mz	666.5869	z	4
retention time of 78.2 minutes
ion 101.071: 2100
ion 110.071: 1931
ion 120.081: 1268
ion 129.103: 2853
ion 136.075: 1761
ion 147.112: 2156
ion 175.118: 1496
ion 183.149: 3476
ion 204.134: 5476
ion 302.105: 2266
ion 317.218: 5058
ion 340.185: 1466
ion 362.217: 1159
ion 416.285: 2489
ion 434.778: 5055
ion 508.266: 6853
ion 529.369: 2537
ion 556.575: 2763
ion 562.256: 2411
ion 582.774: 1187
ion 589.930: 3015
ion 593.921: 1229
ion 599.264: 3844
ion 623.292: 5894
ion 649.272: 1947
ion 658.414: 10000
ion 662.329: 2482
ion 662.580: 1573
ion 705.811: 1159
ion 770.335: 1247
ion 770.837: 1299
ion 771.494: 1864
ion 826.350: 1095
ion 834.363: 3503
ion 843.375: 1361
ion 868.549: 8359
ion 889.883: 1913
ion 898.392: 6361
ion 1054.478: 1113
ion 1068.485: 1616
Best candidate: NSQHKFEDTWHEQQPIELVLGK (confident, 99%)
Elemental formula: C119H179N33O37; Intensity explained: 68%; Bonds covered: 11 of 21
Fragment matches: 147.112 -> y1, 204.134 -> y2, 317.218 -> y3, 416.285 -> y4, 529.369 -> y5, 658.414 -> y6, 771.494 -> y7, 868.549 -> y8, 434.778 -> y8^2, 705.811 -> b11^2, 770.335 -> b12^2, 834.363 -> b13^2, 556.575 -> b13^3, 898.392 -> b14^2, 599.264 -> b14^3, 129.103 -> y1-H2O, 889.883 -> b14-NH3^2, 662.329 -> precursor-NH3^4, 340.185 -> internal-PIE, 101.071 -> imm Q, 110.071 -> imm H, 120.081 -> imm F, 662.580 -> precursor-NH3^4+i, 770.837 -> b12^2+i

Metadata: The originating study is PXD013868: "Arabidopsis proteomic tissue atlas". Species sampled: Arabidopsis thaliana. For digestion, trypsin was used. Instrument = Q Exactive HF; fragmentation = HCD.